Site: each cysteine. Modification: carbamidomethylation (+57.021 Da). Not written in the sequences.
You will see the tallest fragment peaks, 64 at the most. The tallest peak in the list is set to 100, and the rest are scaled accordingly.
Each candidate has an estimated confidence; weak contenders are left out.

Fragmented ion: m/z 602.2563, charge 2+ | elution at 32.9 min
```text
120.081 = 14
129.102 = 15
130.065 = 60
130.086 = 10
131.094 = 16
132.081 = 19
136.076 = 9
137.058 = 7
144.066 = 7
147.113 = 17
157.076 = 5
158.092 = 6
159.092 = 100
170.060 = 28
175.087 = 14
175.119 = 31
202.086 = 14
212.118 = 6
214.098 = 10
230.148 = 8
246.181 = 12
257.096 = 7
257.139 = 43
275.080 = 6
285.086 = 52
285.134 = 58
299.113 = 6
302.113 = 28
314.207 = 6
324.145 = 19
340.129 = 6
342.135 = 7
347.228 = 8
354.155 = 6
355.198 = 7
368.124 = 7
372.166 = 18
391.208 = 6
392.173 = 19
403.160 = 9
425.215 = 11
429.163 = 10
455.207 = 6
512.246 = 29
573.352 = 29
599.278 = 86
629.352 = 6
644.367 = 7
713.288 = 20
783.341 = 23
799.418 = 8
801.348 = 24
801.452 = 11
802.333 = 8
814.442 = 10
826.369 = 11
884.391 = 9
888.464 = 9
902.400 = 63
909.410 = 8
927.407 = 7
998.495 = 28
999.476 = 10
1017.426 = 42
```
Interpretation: WDTW[Oxidation]SSSYR
Probability: 90%
Error: -1.0 ppm; Matched intensity: 41%; Bonds covered: 7 of 8; Precursor neutral mass: 1202.498 Da; Residues whose order the peaks leave open: S7-Y8
Matched peaks: y1 = 175.12, y3 = 425.22, y4 = 512.25, y5 = 599.28, y6 = 801.35, y7 = 902.40, y8 = 1017.43, b2 = 302.11, b3 = 403.16, y1-NH3 = 158.09, y6-H2O = 783.34, y6-H2O^2+ = 392.17, y7-H2O = 884.39, Imm-Y = 136.08, Imm-W = 159.09

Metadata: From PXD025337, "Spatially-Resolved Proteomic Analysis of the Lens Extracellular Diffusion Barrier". Taxon: Bos taurus. The sample: material: lens cortex (laser capture microdissected). The protease here was trypsin. The measurements used Q Exactive Plus as the mass spectrometer and HCD for fragmentation.